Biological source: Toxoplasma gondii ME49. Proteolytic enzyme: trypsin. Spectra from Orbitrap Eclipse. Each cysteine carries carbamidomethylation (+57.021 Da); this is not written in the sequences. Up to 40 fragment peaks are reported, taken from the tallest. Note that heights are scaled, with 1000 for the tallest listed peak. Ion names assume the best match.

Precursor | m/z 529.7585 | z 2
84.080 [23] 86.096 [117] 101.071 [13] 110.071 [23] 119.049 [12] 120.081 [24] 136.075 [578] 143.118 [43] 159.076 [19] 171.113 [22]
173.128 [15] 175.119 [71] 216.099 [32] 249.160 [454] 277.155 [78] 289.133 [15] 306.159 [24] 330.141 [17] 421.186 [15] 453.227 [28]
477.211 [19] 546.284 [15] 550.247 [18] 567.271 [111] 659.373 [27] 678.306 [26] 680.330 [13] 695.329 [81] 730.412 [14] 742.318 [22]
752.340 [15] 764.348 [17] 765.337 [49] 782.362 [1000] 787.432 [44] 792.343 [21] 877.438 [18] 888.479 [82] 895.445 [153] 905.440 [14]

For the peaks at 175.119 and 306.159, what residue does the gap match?
That is a gap of 131.040, so it matches methionine (M) (residue mass 131.040).

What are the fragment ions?
175.119 = y1+, 306.159 = y2+, 453.227 = y3+, 567.271 = y4+, 695.329 = y5+, 782.362 = y6+, 895.445 = y7+, 277.155 = b2+, 289.133 = y2-NH3+, 550.247 = y4-NH3+, 678.306 = y5-NH3+, 764.348 = y6-H2O+, 765.337 = y6-NH3+, 877.438 = y7-H2O+, 249.160 = a2+, 216.099 = internal SQ, 330.141 = internal SQN, 477.211 = internal SQNF, 86.096 = L/I immonium, 101.071 = Q immonium, 120.081 = F immonium, 136.075 = Y immonium

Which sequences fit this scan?
YLSQNFMR
Confidence: 0.99

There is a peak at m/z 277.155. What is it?
The peak at m/z 277.155 is b2+: the first 2 residues (YL), charge 1+.